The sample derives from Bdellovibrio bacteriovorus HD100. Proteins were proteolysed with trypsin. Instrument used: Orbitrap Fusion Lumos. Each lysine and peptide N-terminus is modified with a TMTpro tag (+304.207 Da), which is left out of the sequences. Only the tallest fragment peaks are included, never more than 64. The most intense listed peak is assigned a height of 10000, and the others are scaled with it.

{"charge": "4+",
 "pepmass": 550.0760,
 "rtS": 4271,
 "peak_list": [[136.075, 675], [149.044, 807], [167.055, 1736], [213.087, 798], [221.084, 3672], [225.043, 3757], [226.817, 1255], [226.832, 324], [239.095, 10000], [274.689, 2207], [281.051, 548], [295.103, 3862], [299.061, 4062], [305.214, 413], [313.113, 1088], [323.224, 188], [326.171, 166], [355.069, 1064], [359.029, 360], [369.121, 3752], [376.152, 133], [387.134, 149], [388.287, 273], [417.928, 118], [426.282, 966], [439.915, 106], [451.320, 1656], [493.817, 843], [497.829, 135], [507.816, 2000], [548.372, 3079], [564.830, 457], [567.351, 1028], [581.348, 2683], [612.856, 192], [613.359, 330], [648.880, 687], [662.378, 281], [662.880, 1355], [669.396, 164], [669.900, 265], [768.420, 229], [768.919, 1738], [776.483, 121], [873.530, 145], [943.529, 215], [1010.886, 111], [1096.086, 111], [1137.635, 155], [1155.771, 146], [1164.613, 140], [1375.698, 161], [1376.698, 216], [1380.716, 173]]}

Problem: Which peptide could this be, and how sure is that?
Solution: KNYFYPDLPK - almost certain

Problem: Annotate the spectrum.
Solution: 136.075 Y immonium, 274.689 y2++, 305.214 whole tag, 326.171 int PDL, 376.152 int YPD, 426.282 b2++, 451.320 y1+, 507.816 b3++, 548.372 y2+, 581.348 b4++, 662.880 b5++, 768.919 b7++, 776.483 y4+, 873.530 y5+